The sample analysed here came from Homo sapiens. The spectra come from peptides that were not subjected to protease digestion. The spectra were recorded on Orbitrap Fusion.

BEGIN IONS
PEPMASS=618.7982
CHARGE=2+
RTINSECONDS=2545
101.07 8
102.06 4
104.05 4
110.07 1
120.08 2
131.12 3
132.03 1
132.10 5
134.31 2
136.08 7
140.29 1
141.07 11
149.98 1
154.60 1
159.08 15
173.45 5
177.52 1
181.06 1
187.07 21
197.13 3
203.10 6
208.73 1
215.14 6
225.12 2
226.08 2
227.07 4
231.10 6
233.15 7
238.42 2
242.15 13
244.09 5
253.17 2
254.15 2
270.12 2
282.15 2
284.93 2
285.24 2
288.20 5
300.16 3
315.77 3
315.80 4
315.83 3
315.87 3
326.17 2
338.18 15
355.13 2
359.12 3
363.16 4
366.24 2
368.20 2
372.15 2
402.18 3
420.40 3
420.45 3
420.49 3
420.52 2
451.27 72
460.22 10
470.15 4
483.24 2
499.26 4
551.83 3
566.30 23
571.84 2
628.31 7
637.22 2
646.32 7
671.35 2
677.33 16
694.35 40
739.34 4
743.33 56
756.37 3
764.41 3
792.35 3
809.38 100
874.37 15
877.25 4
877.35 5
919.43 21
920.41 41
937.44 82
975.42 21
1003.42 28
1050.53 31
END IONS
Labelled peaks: 338.18 is y2; 451.27 is y3; 566.30 is y4; 694.35 is y5; 809.38 is y6; 937.44 is y7; 1050.53 is y8; 187.07 is b2; 300.16 is b3; 677.33 is y5-NH3; 792.35 is y6-NH3; 919.43 is y7-H2O; 920.41 is y7-NH3; 460.22 is y7-H2O²⁺; 282.15 is b3-H2O; 159.08 is a2; 242.15 is internal IQ; 244.09 is internal QD; 359.12 is internal DQD; 372.15 is internal QDQ; 101.07 is imm Q; 102.06 is imm E; 136.08 is imm Y
Best hit: GEIQDQDLRY, probability 99%
PTMs: none
Theoretical neutral mass: 1235.5782 Da
Error: +2.9 ppm
Share of listed intensity explained: 64%
Cleavages seen: 7 of 9
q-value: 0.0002
Measured neutral mass: 1235.582 Da
Order taken from the database: G1-E2, R9-Y10